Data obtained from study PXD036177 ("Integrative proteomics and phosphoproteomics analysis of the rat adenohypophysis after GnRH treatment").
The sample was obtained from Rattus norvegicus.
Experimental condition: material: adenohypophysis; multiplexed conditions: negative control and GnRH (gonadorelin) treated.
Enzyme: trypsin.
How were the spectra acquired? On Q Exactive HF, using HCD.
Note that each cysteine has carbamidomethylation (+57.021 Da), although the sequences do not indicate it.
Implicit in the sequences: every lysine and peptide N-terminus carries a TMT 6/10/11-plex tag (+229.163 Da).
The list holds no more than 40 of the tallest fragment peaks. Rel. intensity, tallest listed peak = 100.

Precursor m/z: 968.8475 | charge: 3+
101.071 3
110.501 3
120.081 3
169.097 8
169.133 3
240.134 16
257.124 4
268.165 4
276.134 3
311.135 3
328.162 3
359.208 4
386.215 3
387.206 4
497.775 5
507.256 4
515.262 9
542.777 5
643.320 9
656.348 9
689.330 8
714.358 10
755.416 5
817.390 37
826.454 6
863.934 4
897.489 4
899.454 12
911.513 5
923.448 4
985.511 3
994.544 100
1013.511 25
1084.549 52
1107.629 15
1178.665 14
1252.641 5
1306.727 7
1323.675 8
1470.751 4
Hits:
1. DNTEQPVAPAAFQQALPAAVAQAGGPR, probability 0.99
Modified residues: only the fixed ones; Chemical formula: C124[13C]4H203N36[15N]O40; Monoisotopic mass: 2903.5093 Da; Precursor error: +3.9 ppm; Backbone bonds with an ion: 16 of 26; Source protein: Coiled-coil and C2 domain-containing protein 1B (Cc2d1b, Q5FVK6); Organism: Rattus norvegicus; Residues the ladder does not order: D1-E4, P6-V7, P9-A10, A21-A23, G24-R27
Assigned peaks: Q immonium 101.071 | F immonium 120.081 | internal AP 169.097 | internal APA 240.134 | internal QQ 257.124 | internal PVA 268.165 | internal FQ 276.134 | internal QQA 328.162 | y4+ 386.215 | internal PAAF 387.206 | y11++ 497.775 | internal PAAFQ 515.262 | internal PAAFQQ 643.320 | y7+ 656.348 | b4+ 689.330 | y8+ 755.416 | b5+ 817.390 | y9+ 826.454 | y10+ 897.489 | a7+ 985.511 | y11+ 994.544 | b7+ 1013.511 | b8+ 1084.549 | y12+ 1107.629 | y13+ 1178.665 | b10+ 1252.641 | y14+ 1306.727 | b11+ 1323.675 | b12+ 1470.751